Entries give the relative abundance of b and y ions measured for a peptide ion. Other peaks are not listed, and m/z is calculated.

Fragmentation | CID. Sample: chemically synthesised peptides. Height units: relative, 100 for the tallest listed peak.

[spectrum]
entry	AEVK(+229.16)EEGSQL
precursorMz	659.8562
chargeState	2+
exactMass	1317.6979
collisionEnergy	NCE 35
        mz   Relative annotation
    201.09          2         b2
    260.16          6         y2
    300.16          2         b3
    347.19          3         y3
    404.21          5         y4
    458.25          5      b6 2+
    486.76          3      b7 2+
    530.28         13      b8 2+
    533.26          7         y5
    559.82         16      y8 2+
    594.31        100      b9 2+
    624.34          2      y9 2+
    786.46         19         b5
    915.50         34         b6
    972.52         15         b7
   1019.56          6         y7
   1059.55         22         b8
   1118.63          2         y8

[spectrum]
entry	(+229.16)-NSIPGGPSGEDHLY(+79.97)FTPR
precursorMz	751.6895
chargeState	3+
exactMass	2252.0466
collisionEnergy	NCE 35
        mz   Relative annotation
    272.17         19         y2
    344.21         21         b1
    373.22         12         y3
    382.16          2      y5 2+
    431.25         37         b2
    438.70          2      y6 2+
    507.23         54      y7 2+
    520.29         20         y4
    544.33        100         b3
    564.75         22      y8 2+
    629.27         15      y9 2+
    641.38         23         b4
    657.78         21     y10 2+
    689.33         88     b12 2+
    698.40         56         b5
    701.30         33     y11 2+
    745.88         24     b13 2+
    755.42         11         b6
    763.32         56         y5
    778.33         17     y13 2+
    806.84         38     y14 2+
    852.48          9         b7
    855.37         85     y15 2+
    867.39         27     b14 2+
    876.40         52         y6
    911.91          8     y16 2+
    939.51         22         b8
    940.92         17     b15 2+
    955.43         13     y17 2+
    991.45         11     b16 2+
    996.53         12         b9
   1013.46         32         y7
   1039.97         22     b17 2+
   1125.57         28        b10
   1128.49         25         y8
   1240.60         35        b11
   1257.53          2         y9
   1314.55          8        y10
   1401.58          2        y11
   1498.64          1        y12
   1709.73          1        y15

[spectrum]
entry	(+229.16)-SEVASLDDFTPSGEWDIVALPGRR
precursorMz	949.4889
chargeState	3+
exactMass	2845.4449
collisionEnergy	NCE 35
        mz   Relative annotation
    299.69          2      y5 2+
    317.20          2         b1
    335.21          2      y6 2+
    384.75          2      y7 2+
    441.29         46      y8 2+
    446.24         14         b2
    485.29         12         y4
    498.80          3      y9 2+
    545.31         13         b3
    591.84         17     y10 2+
    598.38          4         y5
    616.35         14         b4
    656.36          2     y11 2+
    669.42          6         y6
    684.87          9     y12 2+
    703.38         11         b5
    728.39          2     y13 2+
    768.48          8         y7
    776.92         26     y14 2+
    816.47          8         b6
    827.44          7     y15 2+
    881.57         14         y8
    900.97        100     y16 2+
    931.49         47         b7
    958.49         19     y17 2+
    996.59          2         y9
   1016.00          6     y18 2+
   1046.52         70         b8
   1072.54          5     y19 2+
   1116.06          6     y20 2+
   1151.58         17     y21 2+
   1182.67          3        y10
   1193.59         14         b9
   1201.11         18     y22 2+
   1265.63          7     y23 2+
   1294.64         30        b10
   1336.67         12     b23 2+
   1368.74          1        y12
   1478.72          2        b12
   1535.74         11        b13
   1552.82          4        y14
   1664.79          7        b14
   1800.94          1        y16
   1850.86          1        b15
   1965.89         17        b16

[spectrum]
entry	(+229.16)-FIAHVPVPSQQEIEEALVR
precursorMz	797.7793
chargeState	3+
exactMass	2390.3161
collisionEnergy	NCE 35
        mz   Relative annotation
    274.19          1         y2
    349.71         23      b4 2+
    358.70          1      y6 2+
    377.24          7         b1
    387.27          3         y3
    399.25         18      b5 2+
    447.77          6      b6 2+
    458.31          6         y4
    490.32          9         b2
    497.31         31      b7 2+
    543.79          2      y9 2+
    561.36         27         b3
    587.35          7         y5
    589.35          4      b9 2+
    607.82          2     y10 2+
    651.34          4     y11 2+
    698.42         77         b4
    699.86        100     y12 2+
    716.39         13         y6
    717.41          9     b11 2+
    749.40          5     y13 2+
    781.93         12     b12 2+
    829.48         10         y7
    838.47          6     b13 2+
    847.46         15     y15 2+
    894.54          3         b6
    902.99          3     b14 2+
    915.99          2     y16 2+
    951.51          4     y17 2+
    958.52         10         y8
    967.51          6     b15 2+
    993.61         23         b7
   1003.03          1     b16 2+
   1008.05          2     y18 2+
   1059.58          4     b17 2+
   1086.58         10         y9
   1090.66          1         b8
   1109.11          4     b18 2+
   1214.64          2        y10
   1301.67          4        y11
   1398.72         31        y12
   1497.79          1        y13
   1594.84          9        y14

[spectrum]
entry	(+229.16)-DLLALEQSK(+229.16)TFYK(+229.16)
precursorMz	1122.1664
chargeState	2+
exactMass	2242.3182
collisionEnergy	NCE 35
        mz   Relative annotation
    345.20         10         b1
    376.28         22         y1
    458.28         17         b2
    539.34         13         y2
    571.37         39         b3
    616.38          3      y6 2+
    642.40         32         b4
    680.41          9      y7 2+
    686.41         11         y3
    728.94          2      b9 2+
    744.93          5      y8 2+
    755.49         19         b5
    779.47          4     b10 2+
    787.46         19         y4
    801.47          8      y9 2+
    836.99         13     y10 2+
    853.00          6     b11 2+
    884.53         31         b6
    893.53          7     y11 2+
    934.53         14     b12 2+
    950.07        100     y12 2+
   1012.59         17         b7
   1099.62         31         b8
   1144.71         13         y5
   1231.75         21         y6
   1359.80         22         y7
   1456.88         13         b9
   1488.85         30         y8
   1557.93          8        b10
   1601.93         20         y9
   1672.97         30        y10
   1704.99         10        b11
   1786.05          6        y11
   1868.06         20        b12
   1899.14          8        y12

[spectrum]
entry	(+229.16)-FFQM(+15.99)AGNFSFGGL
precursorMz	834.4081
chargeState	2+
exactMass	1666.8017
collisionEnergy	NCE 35
        mz   Relative annotation
    246.14          3         y3
    377.24          8         b1
    393.21         26         y4
    480.25         39         y5
    524.31         18         b2
    627.31         26         y6
    652.37         32         b3
    741.36         11         y7
    798.38         32         y8
    799.40         42         b4
    869.42         21         y9
    870.44         55         b5
    927.46         24         b6
   1016.45         18        y10
   1041.50         63         b7
   1144.51         11        y11
   1188.57        100         b8
   1275.60         53         b9
   1291.58          5        y12
   1422.67         11        b10

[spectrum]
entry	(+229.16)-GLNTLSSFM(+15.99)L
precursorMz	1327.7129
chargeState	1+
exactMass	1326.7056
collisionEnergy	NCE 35
        mz   Relative annotation
    400.28          8         b2
    514.32         37         b3
    615.37         55         b4
    728.45        100         b5
    815.48         71         b6
    902.51         55         b7
    928.44         13         y8
   1049.58         71         b8
   1196.62         26         b9

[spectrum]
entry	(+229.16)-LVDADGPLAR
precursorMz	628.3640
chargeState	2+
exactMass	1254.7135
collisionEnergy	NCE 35
        mz   Relative annotation
    343.25          6         b1
    442.32          4         b2
    456.29          1         y4
    513.31        100         y5
    557.35         33         b3
    699.38         22         y7
    743.41         84         b5
    800.44          6         b6
    814.41          4         y8
    913.47          7         y9
   1010.57          3         b8
   1081.61          4         b9

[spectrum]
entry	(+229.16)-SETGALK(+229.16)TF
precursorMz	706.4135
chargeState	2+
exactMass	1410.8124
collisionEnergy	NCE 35
        mz   Relative annotation
    317.20          8         b1
    446.24         25         b2
    547.29         12         b3
    548.32          4      y8 2+
    573.35         67      b7 2+
    604.31          9         b4
    623.87         79      b8 2+
    624.39        100         y3
    675.35         35         b5
    737.48         15         y4
    788.44         18         b6
    808.51          7         y5
    865.53         22         y6
    966.58         31         y7
   1095.62         10         y8

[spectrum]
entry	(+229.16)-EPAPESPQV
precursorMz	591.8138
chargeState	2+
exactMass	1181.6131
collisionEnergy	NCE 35
        mz   Relative annotation
    246.14          2         y2
    343.20         57         y3
    359.21          9         b1
    430.23         14         y4
    527.30         33         b3
    559.27          5         y5
    656.33         24         y6
    753.40         18         b5
    824.41          7         y8
    840.43        100         b6
    937.48          1         b7
   1065.54          1         b8

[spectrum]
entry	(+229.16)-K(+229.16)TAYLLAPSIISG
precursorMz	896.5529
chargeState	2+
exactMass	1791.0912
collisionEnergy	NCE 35
        mz   Relative annotation
    573.32         15         y6
    574.88         42      b6 2+
    587.43          2         b1
    610.39        100      b7 2+
    644.36          6         y7
    658.92          2      b8 2+
    688.48          2         b2
    702.44         22      b9 2+
    757.45          1         y8
    758.98         20     b10 2+
    759.51         20         b3
    815.52         36     b11 2+
    859.04         13     b12 2+
    922.58          6         b4
   1035.66         13         b5
   1148.74         33         b6
   1219.78         69         b7
   1403.87          1         b9
   1516.95          2        b10

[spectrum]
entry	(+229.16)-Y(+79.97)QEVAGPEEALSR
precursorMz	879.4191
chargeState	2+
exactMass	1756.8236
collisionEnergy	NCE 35
        mz   Relative annotation
    262.15          3         y2
    375.24          6         y3
    429.72          2      y8 2+
    446.27         34         y4
    473.20         18         b1
    575.31         32         y5
    601.26         16         b2
    643.32          1     y12 2+
    704.36          4         y6
    730.30         60         b3
    801.41         66         y7
    829.37         83         b4
    858.43        100         y8
    900.41         78         b5
    929.47         72         y9
    957.43         49         b6
   1028.54         45        y10
   1054.48          2         b7
   1157.58         16        y11
   1183.52         25         b8
   1285.64         15        y12
   1312.57         33         b9
   1383.60         14        b10
   1496.69         14        b11
   1583.72          6        b12

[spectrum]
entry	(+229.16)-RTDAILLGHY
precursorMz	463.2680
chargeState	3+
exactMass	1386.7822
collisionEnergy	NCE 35
        mz   Relative annotation
    182.08          6         y1
    244.16          1      b2 2+
    301.67         61      y5 2+
    319.14          6         y2
    337.20          5      b4 2+
    376.16          4         y3
    386.27          1         b1
    393.73         68      y7 2+
    450.28         12      b6 2+
    451.24          4      y8 2+
    489.25          2         y4
    506.82         18      b7 2+
    535.33        100      b8 2+
    602.33          4         y5
    603.86         43      b9 2+
    715.41          2         y6
    786.45         13         y7
   1069.66          2         b8